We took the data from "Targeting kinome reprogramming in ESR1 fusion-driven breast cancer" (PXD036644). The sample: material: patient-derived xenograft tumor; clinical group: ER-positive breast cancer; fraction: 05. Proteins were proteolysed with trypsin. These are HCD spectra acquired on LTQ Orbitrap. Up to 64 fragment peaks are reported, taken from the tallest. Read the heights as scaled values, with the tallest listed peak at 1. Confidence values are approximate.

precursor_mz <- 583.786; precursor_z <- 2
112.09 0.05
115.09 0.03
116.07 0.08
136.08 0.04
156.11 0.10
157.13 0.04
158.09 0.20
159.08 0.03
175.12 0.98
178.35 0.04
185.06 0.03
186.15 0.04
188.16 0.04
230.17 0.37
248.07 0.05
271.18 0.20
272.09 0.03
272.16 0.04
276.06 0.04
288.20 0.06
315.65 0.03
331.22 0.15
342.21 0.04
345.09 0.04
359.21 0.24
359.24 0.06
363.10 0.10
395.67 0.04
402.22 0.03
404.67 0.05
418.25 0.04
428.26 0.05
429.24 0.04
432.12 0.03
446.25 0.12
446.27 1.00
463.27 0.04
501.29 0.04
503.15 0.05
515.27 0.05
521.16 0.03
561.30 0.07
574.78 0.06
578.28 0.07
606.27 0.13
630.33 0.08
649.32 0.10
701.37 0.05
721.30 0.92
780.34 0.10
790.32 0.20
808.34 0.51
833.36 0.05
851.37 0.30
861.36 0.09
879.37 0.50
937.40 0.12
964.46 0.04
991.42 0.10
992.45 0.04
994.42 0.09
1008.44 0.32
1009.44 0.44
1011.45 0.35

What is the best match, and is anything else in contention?
1. (tmt)-ESC(cam)DSALR, confident

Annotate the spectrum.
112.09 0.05 Imm-R-NH3
115.09 0.03 n/a
116.07 0.08 n/a
136.08 0.04 n/a
156.11 0.10 n/a
157.13 0.04 n/a
158.09 0.20 y1-NH3
159.08 0.03 int. SA
175.12 0.98 y1
178.35 0.04 n/a
185.06 0.03 n/a
186.15 0.04 n/a
188.16 0.04 n/a
230.17 0.37 cleaved tag
248.07 0.05 int. SC(cam)
271.18 0.20 y2-NH3
272.09 0.03 n/a
272.16 0.04 int. SAL
276.06 0.04 int. C(cam)D
288.20 0.06 y2
315.65 0.03 n/a
331.22 0.15 a1
342.21 0.04 y3-NH3
345.09 0.04 int. SC(cam)D-H2O
359.21 0.24 b1
359.24 0.06 y3
363.10 0.10 int. SC(cam)D
395.67 0.04 n/a
402.22 0.03 n/a
404.67 0.05 n/a
418.25 0.04 a2
428.26 0.05 y4-H2O
429.24 0.04 y4-NH3
432.12 0.03 n/a
446.25 0.12 b2
446.27 1.00 y4
463.27 0.04 n/a
501.29 0.04 n/a
503.15 0.05 n/a
515.27 0.05 n/a
521.16 0.03 n/a
561.30 0.07 y5
574.78 0.06 prec-H2O(2+)
578.28 0.07 a3
606.27 0.13 b3
630.33 0.08 n/a
649.32 0.10 n/a
701.37 0.05 n/a
721.30 0.92 b4
780.34 0.10 a5
790.32 0.20 b5-H2O
808.34 0.51 b5
833.36 0.05 n/a
851.37 0.30 a6
861.36 0.09 b6-H2O
879.37 0.50 b6
937.40 0.12 n/a
964.46 0.04 a7
991.42 0.10 n/a
992.45 0.04 b7
994.42 0.09 n/a
1008.44 0.32 n/a
1009.44 0.44 n/a
1011.45 0.35 n/a

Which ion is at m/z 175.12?
The peak at m/z 175.12 comes from y1, that is, the last residue (R), charge 1+.